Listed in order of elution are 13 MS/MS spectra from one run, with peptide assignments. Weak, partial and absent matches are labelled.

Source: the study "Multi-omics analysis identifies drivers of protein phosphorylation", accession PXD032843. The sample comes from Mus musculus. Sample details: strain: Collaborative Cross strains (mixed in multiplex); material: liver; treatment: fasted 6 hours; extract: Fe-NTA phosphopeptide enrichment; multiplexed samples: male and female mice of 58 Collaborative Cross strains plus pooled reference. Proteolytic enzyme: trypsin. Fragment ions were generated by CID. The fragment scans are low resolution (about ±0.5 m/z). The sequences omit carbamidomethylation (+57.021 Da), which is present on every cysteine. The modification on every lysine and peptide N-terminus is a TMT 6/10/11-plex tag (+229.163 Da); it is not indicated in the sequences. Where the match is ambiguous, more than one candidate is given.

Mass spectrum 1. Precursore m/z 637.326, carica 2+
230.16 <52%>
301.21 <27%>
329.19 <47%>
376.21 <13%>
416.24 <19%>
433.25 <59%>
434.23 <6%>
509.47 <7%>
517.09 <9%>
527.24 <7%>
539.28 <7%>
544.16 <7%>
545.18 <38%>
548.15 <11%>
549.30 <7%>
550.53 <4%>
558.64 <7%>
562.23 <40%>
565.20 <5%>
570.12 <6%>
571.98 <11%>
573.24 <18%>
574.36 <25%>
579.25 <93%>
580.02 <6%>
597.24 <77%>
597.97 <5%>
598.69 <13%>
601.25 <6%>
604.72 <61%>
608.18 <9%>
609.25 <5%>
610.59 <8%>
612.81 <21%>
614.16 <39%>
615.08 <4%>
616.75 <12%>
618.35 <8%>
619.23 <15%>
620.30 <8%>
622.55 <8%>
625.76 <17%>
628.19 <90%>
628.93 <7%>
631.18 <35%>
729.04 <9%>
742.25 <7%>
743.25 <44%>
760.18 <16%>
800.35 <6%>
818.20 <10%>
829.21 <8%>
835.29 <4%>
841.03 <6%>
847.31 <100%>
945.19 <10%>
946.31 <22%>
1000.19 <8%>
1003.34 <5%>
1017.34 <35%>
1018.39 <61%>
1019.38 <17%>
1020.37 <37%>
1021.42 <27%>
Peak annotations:
m/z 301.21: a1
m/z 329.19: b1
m/z 376.21: y1
m/z 416.24: b2
m/z 433.25: y2
m/z 434.23: y2 isotope
m/z 527.24: b3-18
m/z 545.18: b3
m/z 562.23: y3
m/z 628.19: prec-18(2+)
m/z 743.25: b5-98
m/z 800.35: b6-98
m/z 847.31: y6-98
Best hit: VSES[Phospho]EGK (confidence 99%)

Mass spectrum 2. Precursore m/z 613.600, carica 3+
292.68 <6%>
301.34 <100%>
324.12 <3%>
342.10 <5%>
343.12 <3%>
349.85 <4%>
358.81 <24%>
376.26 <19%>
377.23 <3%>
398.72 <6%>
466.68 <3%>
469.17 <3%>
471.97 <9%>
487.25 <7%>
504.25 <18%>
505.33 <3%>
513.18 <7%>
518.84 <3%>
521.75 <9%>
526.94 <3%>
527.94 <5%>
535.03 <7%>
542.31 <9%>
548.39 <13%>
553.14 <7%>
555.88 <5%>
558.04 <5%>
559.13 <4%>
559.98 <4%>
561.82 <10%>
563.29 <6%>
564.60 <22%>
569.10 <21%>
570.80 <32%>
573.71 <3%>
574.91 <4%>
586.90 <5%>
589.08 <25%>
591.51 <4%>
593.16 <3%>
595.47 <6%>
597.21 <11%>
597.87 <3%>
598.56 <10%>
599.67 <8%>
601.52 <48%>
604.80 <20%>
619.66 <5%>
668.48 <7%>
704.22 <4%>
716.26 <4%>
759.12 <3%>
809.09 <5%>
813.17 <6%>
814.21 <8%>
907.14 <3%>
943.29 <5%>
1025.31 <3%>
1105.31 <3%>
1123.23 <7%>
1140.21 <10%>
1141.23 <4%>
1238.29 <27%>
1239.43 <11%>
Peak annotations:
m/z 301.34: y3(2+) or a1
m/z 358.81: y4(2+)
m/z 376.26: y1
m/z 377.23: y1 isotope
m/z 466.68: y6(2+)
m/z 487.25: y2-17
m/z 504.25: y2
m/z 505.33: y2 isotope
m/z 570.80: b8-98(2+)
m/z 593.16: b3-18
m/z 601.52: y3
m/z 716.26: y4
m/z 907.14: b5
m/z 1025.31: b7-98
m/z 1105.31: b7-18
m/z 1123.23: b7
m/z 1140.21: b8-98
m/z 1141.23: b8-98 isotope
m/z 1238.29: b8
m/z 1239.43: b8 isotope
Best hit: VS[Phospho]DS[Phospho]ESEDPQK (confidence 98%)

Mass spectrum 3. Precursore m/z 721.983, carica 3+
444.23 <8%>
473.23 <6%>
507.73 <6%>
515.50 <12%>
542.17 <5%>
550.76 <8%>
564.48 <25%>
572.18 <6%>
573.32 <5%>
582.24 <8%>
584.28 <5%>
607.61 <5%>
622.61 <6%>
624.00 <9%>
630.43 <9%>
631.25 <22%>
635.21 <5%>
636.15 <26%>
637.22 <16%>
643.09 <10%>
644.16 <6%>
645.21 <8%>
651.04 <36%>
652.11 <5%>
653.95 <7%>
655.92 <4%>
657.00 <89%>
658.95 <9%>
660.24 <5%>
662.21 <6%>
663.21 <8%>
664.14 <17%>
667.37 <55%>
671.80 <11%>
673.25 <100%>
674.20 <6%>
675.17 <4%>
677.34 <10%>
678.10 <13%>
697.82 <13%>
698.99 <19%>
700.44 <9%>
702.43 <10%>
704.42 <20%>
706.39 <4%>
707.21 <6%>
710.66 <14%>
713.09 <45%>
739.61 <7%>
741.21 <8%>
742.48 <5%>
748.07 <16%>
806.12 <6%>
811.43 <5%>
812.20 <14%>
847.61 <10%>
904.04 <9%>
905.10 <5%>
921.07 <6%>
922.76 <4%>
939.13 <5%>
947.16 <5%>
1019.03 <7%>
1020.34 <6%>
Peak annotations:
m/z 444.23: y4-98
m/z 542.17: y4
m/z 564.48: b8-18(2+)
m/z 572.18: y5-98
m/z 631.25: b9(2+)
m/z 667.37: y11(2+)
m/z 698.99: b11-98(2+)
m/z 741.21: y6
m/z 748.07: b11(2+)
m/z 812.20: b12(2+)
m/z 847.61: b13(2+) or b6-98
Best hit: SHS[Phospho]LPNSLDYAQAS[Phospho]ER (confidence 50%); S[Phospho]HSLPNSLDYAQAS[Phospho]ER (confidence 25%); SHSLPNS[Phospho]LDYAQAS[Phospho]ER (confidence 25%)

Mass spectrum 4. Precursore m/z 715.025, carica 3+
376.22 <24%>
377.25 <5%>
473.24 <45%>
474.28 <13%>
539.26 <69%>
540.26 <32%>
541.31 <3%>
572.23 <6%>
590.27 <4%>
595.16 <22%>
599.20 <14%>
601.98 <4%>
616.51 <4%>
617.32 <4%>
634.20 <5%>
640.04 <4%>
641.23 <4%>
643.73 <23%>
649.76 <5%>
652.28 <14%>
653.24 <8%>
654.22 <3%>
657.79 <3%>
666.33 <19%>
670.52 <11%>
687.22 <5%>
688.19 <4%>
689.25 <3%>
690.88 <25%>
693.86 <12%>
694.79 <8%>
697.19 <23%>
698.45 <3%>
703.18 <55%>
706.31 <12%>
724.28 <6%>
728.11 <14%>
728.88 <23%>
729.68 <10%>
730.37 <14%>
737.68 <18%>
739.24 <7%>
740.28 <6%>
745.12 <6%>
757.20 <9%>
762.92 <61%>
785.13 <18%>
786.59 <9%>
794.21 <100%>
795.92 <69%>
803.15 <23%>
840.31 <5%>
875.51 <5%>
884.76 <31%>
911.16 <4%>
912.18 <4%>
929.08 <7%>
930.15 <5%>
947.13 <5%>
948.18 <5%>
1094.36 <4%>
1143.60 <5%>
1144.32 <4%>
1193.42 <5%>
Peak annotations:
m/z 376.22: y1
m/z 377.25: y1 isotope
m/z 473.24: b3-98
m/z 474.28: b3-98 isotope
m/z 539.26: y2
m/z 540.26: y2 isotope
m/z 599.20: y9(2+)
m/z 652.28: y3 or b11(2+)
m/z 690.88: y11-18(2+)
m/z 693.86: b12-18(2+)
m/z 697.19: b13-98(2+)
m/z 703.18: b12(2+)
m/z 745.12: b5
m/z 803.15: b14(2+)
m/z 840.31: y5
m/z 884.76: b15(2+)
Best hit: SS[Phospho]SSSTTPTSATSLYK (confidence 30%); S[Phospho]SSSSTTPTSATSLYK (confidence 20%); SSS[Phospho]SSTTPTSATSLYK (confidence 20%); SSSSSTT[Phospho]PTSATSLYK (confidence 10%)

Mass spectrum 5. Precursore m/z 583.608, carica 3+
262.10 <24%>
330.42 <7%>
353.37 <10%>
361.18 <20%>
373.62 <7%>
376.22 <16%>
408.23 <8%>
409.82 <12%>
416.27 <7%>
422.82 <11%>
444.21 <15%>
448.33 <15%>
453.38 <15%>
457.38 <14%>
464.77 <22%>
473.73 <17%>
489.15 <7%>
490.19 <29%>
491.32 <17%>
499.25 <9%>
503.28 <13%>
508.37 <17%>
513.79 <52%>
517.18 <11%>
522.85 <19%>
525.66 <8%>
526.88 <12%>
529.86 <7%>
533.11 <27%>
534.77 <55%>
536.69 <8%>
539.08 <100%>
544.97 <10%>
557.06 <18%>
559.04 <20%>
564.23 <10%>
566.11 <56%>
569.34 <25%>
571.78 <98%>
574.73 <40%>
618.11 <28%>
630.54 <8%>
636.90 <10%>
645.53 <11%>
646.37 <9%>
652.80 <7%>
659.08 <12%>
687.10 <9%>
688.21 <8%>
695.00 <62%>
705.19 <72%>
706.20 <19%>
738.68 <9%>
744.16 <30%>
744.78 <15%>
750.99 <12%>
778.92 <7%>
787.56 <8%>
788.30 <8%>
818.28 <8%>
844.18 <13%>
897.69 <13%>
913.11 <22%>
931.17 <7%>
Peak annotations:
m/z 262.10: y2
m/z 353.37: y6(2+)
m/z 361.18: y3
m/z 373.62: b5-98(2+)
m/z 409.82: y7(2+)
m/z 453.38: y8(2+)
m/z 473.73: b7-98(2+)
m/z 490.19: y4
m/z 513.79: b7-18(2+)
m/z 517.18: b8-98(2+)
m/z 522.85: b7(2+)
m/z 536.69: y9(2+)
m/z 564.23: b3
m/z 566.11: b8(2+)
m/z 618.11: y5
m/z 636.90: y11(2+)
m/z 695.00: b10(2+)
m/z 705.19: y6
m/z 706.20: y6 isotope
m/z 744.16: b11(2+)
m/z 778.92: b12-18(2+)
m/z 788.30: b12(2+)
m/z 818.28: y7
m/z 931.17: b6
Best hit: CSSLS[Phospho]SLSQEVSR (confidence 40%); CSS[Phospho]LSSLSQEVSR (confidence 30%); CS[Phospho]SLSSLSQEVSR (confidence 25%); CSSLSS[Phospho]LSQEVSR (confidence 5%)

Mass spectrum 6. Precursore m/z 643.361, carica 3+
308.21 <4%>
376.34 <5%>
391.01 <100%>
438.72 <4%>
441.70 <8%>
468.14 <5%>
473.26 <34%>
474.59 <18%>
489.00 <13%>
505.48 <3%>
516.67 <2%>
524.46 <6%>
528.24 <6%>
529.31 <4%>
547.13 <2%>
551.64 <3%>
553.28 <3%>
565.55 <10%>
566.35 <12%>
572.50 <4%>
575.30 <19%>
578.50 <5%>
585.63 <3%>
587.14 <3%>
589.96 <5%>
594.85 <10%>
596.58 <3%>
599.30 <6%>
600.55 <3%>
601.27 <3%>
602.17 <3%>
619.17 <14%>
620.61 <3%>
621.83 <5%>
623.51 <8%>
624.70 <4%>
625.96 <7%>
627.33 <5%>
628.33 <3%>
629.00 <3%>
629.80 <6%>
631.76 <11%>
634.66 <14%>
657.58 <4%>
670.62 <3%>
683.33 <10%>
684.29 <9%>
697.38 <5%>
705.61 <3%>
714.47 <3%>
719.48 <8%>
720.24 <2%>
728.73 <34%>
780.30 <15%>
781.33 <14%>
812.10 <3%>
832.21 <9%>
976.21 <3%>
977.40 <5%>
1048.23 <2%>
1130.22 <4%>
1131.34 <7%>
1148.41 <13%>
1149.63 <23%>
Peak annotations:
m/z 376.34: y1
m/z 391.01: y5(2+)
m/z 473.26: y2
m/z 489.00: b7(2+)
m/z 528.24: b3-98
m/z 565.55: b9-18(2+)
m/z 594.85: y10-17(2+) or y10-18(2+)
m/z 623.51: b10(2+)
m/z 683.33: y4
m/z 728.73: b12(2+)
m/z 780.30: y5
m/z 976.21: b7
m/z 1148.41: b9
Best hit: SQT[Phospho]PPGVATPPIPK (confidence 60%); SQTPPGVAT[Phospho]PPIPK (confidence 25%); S[Phospho]QTPPGVATPPIPK (confidence 10%)

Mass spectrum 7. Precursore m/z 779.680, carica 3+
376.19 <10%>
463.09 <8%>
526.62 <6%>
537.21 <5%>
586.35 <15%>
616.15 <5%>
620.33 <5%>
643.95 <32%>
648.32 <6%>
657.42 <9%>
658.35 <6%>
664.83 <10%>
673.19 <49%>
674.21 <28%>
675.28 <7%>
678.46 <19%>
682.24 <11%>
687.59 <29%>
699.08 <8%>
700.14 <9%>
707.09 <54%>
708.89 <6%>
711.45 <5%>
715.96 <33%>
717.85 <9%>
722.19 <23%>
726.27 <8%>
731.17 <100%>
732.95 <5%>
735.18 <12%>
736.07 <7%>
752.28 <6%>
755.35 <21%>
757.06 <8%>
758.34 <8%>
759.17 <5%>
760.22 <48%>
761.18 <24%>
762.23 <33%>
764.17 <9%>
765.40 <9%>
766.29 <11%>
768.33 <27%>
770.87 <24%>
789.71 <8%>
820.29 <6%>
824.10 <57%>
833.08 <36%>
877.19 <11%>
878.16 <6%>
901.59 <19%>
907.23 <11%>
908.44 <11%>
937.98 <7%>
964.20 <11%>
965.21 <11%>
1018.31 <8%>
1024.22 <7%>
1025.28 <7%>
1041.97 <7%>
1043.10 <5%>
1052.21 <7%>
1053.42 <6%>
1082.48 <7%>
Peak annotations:
m/z 463.09: y3
m/z 586.35: b7(2+)
m/z 643.95: b8(2+)
m/z 657.42: y11(2+)
m/z 673.19: y5
m/z 674.21: y5 isotope
m/z 687.59: b9(2+)
m/z 715.96: b10(2+)
m/z 731.17: y12(2+)
m/z 760.22: y6
m/z 761.18: y6 isotope
m/z 764.17: b4
m/z 789.71: b11(2+)
m/z 833.08: b12(2+)
m/z 877.19: b5
m/z 878.16: b5 isotope
m/z 907.23: y7
m/z 937.98: b14(2+)
m/z 964.20: y8
m/z 1018.31: b15(2+)
m/z 1024.22: b6
Best hit: HS[Phospho]TELFM[Oxidation]DSGFSPLCQR (confidence 50%); HSTELFM[Oxidation]DS[Phospho]GFSPLCQR (confidence 30%); HST[Phospho]ELFM[Oxidation]DSGFSPLCQR (confidence 20%)

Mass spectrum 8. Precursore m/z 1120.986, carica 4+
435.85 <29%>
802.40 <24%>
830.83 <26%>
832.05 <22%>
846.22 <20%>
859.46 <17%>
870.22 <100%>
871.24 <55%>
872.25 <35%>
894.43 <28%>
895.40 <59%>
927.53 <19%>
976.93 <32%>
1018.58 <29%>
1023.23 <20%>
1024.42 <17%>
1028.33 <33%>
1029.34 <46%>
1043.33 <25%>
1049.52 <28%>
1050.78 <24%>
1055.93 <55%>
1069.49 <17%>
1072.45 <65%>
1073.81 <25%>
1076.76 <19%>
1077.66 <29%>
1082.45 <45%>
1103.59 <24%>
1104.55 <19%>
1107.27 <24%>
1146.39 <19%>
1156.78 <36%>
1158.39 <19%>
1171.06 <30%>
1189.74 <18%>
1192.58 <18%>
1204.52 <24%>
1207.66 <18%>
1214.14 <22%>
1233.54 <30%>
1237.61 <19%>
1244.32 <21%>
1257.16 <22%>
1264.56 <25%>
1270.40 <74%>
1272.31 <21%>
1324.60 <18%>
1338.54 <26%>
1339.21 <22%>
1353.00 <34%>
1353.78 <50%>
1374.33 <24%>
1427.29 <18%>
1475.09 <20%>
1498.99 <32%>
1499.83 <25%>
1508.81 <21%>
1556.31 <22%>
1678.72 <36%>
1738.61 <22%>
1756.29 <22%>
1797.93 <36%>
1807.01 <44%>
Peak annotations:
m/z 435.85: y8(2+)
m/z 802.40: b11(2+)
m/z 830.83: b12(2+)
m/z 859.46: b13(2+)
m/z 870.22: y8
m/z 871.24: y8 isotope
m/z 1028.33: y10
m/z 1029.34: y19(2+)
m/z 1498.99: b24(2+)
Best hit: HTSDY[Phospho]EDTDTEGGAYTDQELDETLNDEVGTPPESAITR (confidence 15%); HTSDYEDT[Phospho]DTEGGAYTDQELDETLNDEVGTPPESAITR (confidence 10%); HTSDYEDTDT[Phospho]EGGAYTDQELDETLNDEVGTPPESAITR (confidence 10%); HTS[Phospho]DYEDTDTEGGAYTDQELDETLNDEVGTPPESAITR (confidence 10%)

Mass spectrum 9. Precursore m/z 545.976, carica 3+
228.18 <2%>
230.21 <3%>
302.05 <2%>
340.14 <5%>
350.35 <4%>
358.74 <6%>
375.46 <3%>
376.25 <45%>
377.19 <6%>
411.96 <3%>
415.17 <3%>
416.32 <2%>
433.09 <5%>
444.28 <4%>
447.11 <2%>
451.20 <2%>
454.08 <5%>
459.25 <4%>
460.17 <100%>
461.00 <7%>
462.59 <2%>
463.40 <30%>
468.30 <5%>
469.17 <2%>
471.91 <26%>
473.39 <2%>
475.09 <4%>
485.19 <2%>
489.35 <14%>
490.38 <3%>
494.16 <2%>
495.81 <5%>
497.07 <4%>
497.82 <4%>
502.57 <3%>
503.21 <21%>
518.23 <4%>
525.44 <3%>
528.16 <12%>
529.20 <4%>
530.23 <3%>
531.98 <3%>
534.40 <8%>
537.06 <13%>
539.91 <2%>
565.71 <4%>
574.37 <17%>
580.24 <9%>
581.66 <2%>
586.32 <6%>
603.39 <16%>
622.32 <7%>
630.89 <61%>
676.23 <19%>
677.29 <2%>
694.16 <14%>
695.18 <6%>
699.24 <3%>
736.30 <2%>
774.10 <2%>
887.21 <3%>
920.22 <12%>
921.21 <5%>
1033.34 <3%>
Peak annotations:
m/z 358.74: y4(2+)
m/z 376.25: y1
m/z 377.19: y1 isotope
m/z 468.30: b7-98(2+)
m/z 471.91: y6(2+)
m/z 489.35: y2
m/z 490.38: y2 isotope
m/z 525.44: b8-98(2+)
m/z 574.37: b8(2+)
m/z 586.32: y3-17
m/z 603.39: y3
m/z 630.89: b9(2+)
m/z 676.23: b4-18
m/z 677.29: b4-18 isotope
Best hit: IS[Phospho]PSPELNLK (confidence 90%); ISPS[Phospho]PELNLK (confidence 10%)

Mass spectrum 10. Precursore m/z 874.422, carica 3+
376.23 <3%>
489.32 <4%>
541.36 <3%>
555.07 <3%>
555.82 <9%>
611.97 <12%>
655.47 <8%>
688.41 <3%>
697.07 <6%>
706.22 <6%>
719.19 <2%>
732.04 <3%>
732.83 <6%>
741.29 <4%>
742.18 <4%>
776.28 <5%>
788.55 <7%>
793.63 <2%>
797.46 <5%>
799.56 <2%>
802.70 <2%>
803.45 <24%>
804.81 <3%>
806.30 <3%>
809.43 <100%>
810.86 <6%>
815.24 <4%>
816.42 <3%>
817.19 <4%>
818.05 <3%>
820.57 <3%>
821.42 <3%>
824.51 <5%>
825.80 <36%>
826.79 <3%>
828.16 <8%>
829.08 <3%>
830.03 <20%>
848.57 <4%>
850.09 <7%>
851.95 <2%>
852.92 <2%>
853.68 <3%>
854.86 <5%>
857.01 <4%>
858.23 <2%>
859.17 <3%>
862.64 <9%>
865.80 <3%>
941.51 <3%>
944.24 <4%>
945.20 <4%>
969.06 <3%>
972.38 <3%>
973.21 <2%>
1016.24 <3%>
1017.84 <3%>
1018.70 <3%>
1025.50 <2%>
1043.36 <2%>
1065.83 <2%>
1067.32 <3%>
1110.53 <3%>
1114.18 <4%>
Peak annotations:
m/z 376.23: y1
m/z 489.32: y2
m/z 611.97: b10(2+)
m/z 655.47: b11(2+)
m/z 806.30: y5
m/z 825.80: y12(2+)
Best hit: GSIILDSGHLSTAS[Phospho]S[Phospho]SDDLK (confidence 35%); GSIILDSGHLST[Phospho]ASS[Phospho]SDDLK (confidence 15%); GSIILDSGHLSTAS[Phospho]SS[Phospho]DDLK (confidence 15%); GSIILDSGHLS[Phospho]TASS[Phospho]SDDLK (confidence 10%)

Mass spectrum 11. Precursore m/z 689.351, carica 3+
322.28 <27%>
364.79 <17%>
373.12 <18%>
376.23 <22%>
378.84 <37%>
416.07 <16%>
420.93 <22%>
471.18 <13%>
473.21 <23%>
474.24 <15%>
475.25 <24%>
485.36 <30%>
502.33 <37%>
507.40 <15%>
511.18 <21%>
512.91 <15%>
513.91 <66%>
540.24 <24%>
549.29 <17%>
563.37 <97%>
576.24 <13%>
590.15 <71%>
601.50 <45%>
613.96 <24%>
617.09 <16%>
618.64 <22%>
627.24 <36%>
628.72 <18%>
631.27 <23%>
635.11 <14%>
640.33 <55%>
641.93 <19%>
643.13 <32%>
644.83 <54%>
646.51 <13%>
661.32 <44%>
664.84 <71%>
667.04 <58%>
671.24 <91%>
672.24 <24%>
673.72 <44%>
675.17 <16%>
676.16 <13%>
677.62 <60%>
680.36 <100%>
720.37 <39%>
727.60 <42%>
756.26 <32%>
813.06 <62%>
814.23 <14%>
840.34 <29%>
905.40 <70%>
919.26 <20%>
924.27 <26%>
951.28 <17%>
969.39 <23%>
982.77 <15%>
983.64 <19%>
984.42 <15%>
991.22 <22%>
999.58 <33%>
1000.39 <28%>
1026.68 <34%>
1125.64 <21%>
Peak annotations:
m/z 373.12: y3
m/z 378.84: y6(2+)
m/z 471.18: y8(2+)
m/z 473.21: a3
m/z 513.91: b8(2+)
m/z 540.24: y4
m/z 549.29: y10(2+)
m/z 563.37: b9(2+)
m/z 613.96: y11(2+)
m/z 627.24: y5
m/z 720.37: b12(2+)
m/z 756.26: y6
m/z 813.06: y7
m/z 814.23: y7 isotope
m/z 969.39: b7
m/z 1026.68: b8
m/z 1125.64: b9
Best hit: GVDLLLEGVQGESS[Phospho]PTR (confidence 90%)

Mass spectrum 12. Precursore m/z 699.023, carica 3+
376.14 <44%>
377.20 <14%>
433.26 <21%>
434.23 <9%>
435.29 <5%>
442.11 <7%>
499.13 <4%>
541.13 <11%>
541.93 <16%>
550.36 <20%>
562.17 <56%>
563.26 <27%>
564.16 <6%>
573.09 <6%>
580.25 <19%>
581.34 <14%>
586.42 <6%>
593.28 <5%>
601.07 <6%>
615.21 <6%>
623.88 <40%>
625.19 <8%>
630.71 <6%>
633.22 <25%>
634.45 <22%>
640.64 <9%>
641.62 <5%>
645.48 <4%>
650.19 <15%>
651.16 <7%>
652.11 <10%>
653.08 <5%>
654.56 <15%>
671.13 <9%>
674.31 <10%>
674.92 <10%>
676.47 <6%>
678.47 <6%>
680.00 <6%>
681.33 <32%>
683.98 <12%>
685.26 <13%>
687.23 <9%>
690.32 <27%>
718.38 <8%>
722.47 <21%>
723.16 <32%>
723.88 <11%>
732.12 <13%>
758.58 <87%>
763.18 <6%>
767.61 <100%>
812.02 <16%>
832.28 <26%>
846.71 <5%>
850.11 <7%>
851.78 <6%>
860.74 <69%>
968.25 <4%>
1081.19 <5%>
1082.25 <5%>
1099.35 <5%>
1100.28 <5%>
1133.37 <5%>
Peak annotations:
m/z 376.14: y1
m/z 377.20: y1 isotope
m/z 541.13: b8-18(2+)
m/z 550.36: b8(2+)
m/z 562.17: y2
m/z 563.26: y2 isotope
m/z 623.88: b9(2+)
m/z 633.22: y3
m/z 685.26: a4
m/z 718.38: b12-98(2+)
m/z 732.12: b11(2+)
m/z 758.58: b12-18(2+)
m/z 767.61: b12(2+)
m/z 832.28: y5-17
m/z 860.74: b13(2+)
m/z 968.25: b7-18
m/z 1099.35: b8
Best hit: SQS[Phospho]TVSSIFSEAWK (confidence 40%); S[Phospho]QSTVSSIFSEAWK (confidence 20%); SQST[Phospho]VSSIFSEAWK (confidence 15%); SQSTVS[Phospho]SIFSEAWK (confidence 10%)

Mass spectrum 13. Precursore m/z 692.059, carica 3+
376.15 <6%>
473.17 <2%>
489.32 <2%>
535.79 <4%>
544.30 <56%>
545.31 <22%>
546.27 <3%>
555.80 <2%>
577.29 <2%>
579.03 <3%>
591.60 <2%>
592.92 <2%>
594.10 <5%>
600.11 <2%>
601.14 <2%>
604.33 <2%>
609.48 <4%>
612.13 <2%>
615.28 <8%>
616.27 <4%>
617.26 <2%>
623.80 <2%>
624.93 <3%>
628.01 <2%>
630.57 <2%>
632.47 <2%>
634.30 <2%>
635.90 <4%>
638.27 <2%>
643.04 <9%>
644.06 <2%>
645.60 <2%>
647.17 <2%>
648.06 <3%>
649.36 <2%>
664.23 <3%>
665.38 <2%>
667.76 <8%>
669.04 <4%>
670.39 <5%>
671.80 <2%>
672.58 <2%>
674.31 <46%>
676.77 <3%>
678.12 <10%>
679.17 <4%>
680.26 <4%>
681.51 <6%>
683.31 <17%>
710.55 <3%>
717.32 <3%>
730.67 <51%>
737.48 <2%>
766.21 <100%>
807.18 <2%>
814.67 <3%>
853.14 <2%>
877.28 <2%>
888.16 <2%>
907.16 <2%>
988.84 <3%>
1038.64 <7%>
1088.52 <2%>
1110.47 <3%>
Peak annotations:
m/z 376.15: y1
m/z 544.30: y3
m/z 545.31: y3 isotope
m/z 615.28: y4
m/z 616.27: y4 isotope
m/z 624.93: b10-98(2+)
m/z 674.31: b10(2+)
m/z 678.12: b4
m/z 679.17: b4 isotope
m/z 681.51: b11-98(2+)
m/z 730.67: b11(2+)
m/z 766.21: b12(2+)
m/z 1088.52: b8
Best hit: S[Phospho]APLPLTVEELAPAK (confidence 50%); SAPLPLT[Phospho]VEELAPAK (confidence 40%)